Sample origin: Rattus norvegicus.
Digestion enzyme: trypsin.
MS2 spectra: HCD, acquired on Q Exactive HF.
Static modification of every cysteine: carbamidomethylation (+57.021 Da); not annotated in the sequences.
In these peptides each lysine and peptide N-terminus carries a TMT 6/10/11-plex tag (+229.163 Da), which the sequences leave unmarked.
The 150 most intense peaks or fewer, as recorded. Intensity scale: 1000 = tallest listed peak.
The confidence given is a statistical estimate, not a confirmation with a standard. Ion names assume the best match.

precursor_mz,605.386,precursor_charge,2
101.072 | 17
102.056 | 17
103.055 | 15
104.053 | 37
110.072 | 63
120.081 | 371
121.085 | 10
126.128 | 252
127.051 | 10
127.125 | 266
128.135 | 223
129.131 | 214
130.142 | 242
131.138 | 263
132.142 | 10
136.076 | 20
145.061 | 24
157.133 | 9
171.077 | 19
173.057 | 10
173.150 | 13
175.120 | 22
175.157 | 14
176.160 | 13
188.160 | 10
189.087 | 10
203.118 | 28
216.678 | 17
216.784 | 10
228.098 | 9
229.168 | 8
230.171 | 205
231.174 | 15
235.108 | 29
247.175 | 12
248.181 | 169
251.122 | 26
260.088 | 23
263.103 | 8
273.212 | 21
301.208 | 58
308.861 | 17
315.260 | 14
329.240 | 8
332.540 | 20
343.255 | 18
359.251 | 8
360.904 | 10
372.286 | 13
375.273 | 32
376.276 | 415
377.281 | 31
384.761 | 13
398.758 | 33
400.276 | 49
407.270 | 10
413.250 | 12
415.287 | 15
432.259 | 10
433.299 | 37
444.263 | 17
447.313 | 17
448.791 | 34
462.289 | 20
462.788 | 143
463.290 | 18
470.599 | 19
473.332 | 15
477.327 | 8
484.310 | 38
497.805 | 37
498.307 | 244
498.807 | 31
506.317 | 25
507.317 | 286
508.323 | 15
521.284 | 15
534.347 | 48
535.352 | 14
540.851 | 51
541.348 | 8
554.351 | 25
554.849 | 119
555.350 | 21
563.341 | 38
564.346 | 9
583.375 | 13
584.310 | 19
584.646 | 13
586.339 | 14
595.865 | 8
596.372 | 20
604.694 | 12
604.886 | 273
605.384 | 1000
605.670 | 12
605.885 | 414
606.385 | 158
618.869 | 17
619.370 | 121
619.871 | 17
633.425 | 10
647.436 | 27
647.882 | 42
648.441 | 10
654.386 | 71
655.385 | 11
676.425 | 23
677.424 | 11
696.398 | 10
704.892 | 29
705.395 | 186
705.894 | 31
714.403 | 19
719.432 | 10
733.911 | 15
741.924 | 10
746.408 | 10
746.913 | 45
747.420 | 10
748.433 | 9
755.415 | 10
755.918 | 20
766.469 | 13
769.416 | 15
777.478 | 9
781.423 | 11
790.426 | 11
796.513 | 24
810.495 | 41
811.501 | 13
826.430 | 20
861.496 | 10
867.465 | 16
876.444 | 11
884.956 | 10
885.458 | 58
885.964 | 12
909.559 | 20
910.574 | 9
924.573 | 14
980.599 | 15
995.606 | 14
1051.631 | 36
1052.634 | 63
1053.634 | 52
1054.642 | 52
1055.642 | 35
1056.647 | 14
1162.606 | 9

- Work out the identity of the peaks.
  [(376.276, "y1"), (433.299, "y2"), (534.347, "y3"), (647.436, "y4"), (810.495, "y5"), (909.559, "y6"), (301.208, "b1"), (400.276, "b2"), (563.341, "b3"), (676.425, "b4"), (777.478, "b5"), (359.251, "y1-NH3"), (415.287, "y2-H2O"), (273.212, "a1"), (605.384, "precursor 2+"), (136.076, "immonium Y"), (230.171, "cleaved tag"), (126.128, "reporter"), (127.125, "reporter"), (128.135, "reporter"), (129.131, "reporter"), (130.142, "reporter"), (131.138, "reporter"), (132.142, "reporter isotope"), (231.174, "cleaved tag isotope"), (377.281, "y1 isotope"), (535.352, "y3 isotope"), (564.346, "b3 isotope"), (605.885, "precursor 2+ isotope"), (606.385, "precursor 2+ 2nd isotope"), (648.441, "y4 isotope"), (677.424, "b4 isotope"), (811.501, "y5 isotope")]

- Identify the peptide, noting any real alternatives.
  AVYITGK (0.98)

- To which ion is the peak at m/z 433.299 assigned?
  For m/z 433.299, the assignment is y2: the last 2 residues (GK), charge 1+.

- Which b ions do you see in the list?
  b1, b2, b3, b4 and b5.

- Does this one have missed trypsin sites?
  None were missed.